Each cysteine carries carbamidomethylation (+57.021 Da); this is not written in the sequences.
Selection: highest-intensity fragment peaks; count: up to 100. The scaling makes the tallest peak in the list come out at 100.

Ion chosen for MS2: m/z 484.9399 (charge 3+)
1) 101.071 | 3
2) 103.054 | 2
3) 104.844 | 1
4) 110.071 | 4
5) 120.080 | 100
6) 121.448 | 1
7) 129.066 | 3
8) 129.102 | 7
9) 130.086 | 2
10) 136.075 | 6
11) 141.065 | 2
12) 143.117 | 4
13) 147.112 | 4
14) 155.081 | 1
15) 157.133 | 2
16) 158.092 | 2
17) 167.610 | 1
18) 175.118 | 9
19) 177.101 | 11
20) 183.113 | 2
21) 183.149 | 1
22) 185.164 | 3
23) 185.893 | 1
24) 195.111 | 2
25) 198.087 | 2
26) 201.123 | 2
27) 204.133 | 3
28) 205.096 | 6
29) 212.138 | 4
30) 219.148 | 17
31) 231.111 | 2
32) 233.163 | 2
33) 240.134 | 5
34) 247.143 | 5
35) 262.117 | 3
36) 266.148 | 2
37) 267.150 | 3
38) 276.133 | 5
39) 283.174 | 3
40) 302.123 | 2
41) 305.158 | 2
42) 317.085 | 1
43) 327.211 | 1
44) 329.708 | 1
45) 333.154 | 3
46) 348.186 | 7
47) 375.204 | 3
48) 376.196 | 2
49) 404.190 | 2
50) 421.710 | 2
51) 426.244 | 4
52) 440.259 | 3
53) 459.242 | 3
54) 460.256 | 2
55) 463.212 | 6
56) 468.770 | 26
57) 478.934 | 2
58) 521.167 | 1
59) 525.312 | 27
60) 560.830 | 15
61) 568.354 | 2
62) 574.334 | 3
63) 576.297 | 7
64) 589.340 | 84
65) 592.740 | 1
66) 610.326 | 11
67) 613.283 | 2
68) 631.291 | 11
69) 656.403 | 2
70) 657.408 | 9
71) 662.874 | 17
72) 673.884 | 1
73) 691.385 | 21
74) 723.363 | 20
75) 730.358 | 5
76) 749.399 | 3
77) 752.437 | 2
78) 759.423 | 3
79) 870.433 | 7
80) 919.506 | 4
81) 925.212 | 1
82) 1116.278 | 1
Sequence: AGFGALGIRPSPPGR (confidence 99%)
Modifications: none; Theoretical neutral mass: 1451.7997 Da; Backbone bonds with an ion: 10 of 14; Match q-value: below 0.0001
What each peak is: 101.071 a(2), 120.080 immonium F, 129.066 b(2), 155.081 int(PG), 158.092 y(1)-NH3, 175.118 y(1), 177.101 int(GF-CO), 195.111 int(PP), 205.096 int(GF), 262.117 int(GFG), 276.133 b(3), 305.158 a(4), 327.211 int(GIR), 333.154 b(4), 375.204 y(7)-NH3 2+, 376.196 a(5), 404.190 b(5), 426.244 y(4), 440.259 y(8) 2+, 460.256 y(9)-NH3 2+, 468.770 y(9) 2+, 478.934 precursor-H2O 3+, 525.312 y(10) 2+, 560.830 y(11) 2+, 589.340 y(12) 2+, 610.326 y(6), 662.874 y(13) 2+, 691.385 y(14) 2+, 749.399 y(7)-NH3, 919.506 y(9)-NH3

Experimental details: Sample conditions: organism: Arabidopsis thaliana; strain: Col-0; material: purified chloroplasts from rosette leaves; time: about 9 weeks after sowing; medium: potting mix, short day (10 h light); extract: PreOmics iST lysis, S-trap tryptic digest. The proteins underwent trypsin digestion. Acquisition details: instrument Q Exactive HF, fragmentation HCD.